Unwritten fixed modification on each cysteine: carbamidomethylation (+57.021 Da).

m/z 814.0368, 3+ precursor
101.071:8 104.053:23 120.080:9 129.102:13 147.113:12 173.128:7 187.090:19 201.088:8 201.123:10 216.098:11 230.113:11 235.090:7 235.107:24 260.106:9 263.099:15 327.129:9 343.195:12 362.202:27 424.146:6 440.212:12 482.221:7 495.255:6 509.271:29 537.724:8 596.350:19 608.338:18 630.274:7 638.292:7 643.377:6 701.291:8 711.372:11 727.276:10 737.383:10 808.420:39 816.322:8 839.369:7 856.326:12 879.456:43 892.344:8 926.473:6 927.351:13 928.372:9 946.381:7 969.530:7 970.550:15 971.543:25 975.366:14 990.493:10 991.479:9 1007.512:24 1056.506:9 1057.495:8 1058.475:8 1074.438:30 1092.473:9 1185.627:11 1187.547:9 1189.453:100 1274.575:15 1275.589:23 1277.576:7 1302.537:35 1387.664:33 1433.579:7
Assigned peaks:
mz,ion
147.113,y1 +K
362.202,y3 +SQ
509.271,y4 +F
608.338,y5 +V
737.383,y6 +E
808.420,y7 +A
879.456,y8 +A
1007.512,y9 +Q
263.099,b2 +DF
701.291,b6
975.366,b8 +NC
1074.438,b9 +V
537.724,b9++
1189.453,b10 +D
1302.537,b11 +L
1433.579,b12 +M
129.102,y1-H2O
990.493,y9-NH3
495.255,y9-H2O++
235.107,a2
201.088,int. AE
216.098,int. SQ
260.106,int. CV
101.071,immonium Q
104.053,immonium M
120.080,immonium F
Match: DFAETHNCVDLMQAAEVFSQK - 99%
Modified residues: only the fixed ones | Formula: C104H158N28O36S2 | Calculated mass: 2439.0835 Da | Error: +2.1 ppm | Order not shown by the fragments: D1-F2, A3-H6, N7-C8, S19-Q20

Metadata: Cell line proteomes, likely fractionated for deep coverage and in part stable isotope labelled; LC-MS/MS on Orbitrap Fusion Lumos; reprocessed with MaxQuant. The digestion used trypsin. Which instrument? Orbitrap Fusion Lumos.